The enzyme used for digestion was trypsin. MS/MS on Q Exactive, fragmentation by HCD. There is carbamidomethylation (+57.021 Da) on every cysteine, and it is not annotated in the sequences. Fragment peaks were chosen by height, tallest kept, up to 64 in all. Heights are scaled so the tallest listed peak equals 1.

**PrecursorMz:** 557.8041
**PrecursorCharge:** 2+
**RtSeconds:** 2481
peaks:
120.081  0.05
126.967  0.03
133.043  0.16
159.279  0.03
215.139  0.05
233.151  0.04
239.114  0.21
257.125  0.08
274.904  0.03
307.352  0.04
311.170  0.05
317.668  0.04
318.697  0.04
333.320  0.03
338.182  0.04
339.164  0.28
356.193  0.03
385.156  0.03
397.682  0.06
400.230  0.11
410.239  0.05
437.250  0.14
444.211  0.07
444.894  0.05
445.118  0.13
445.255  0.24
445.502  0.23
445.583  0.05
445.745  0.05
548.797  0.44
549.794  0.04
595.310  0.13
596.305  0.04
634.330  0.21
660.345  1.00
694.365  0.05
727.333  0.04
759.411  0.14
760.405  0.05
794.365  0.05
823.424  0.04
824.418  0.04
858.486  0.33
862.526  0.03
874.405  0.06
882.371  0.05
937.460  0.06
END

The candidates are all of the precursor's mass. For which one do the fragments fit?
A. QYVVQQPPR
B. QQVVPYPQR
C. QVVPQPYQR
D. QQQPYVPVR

B, which is QQVVPYPQR.

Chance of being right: 0.98
Fragment annotation: 400.230 [y3], 660.345 [y5], 759.411 [y6], 858.486 [y7], 257.125 [b2], 356.193 [b3], 239.114 [b2-H2O], 338.182 [b3-H2O], 339.164 [b3-NH3], 437.250 [b4-H2O], 548.797 [precursor-H2O(2+)]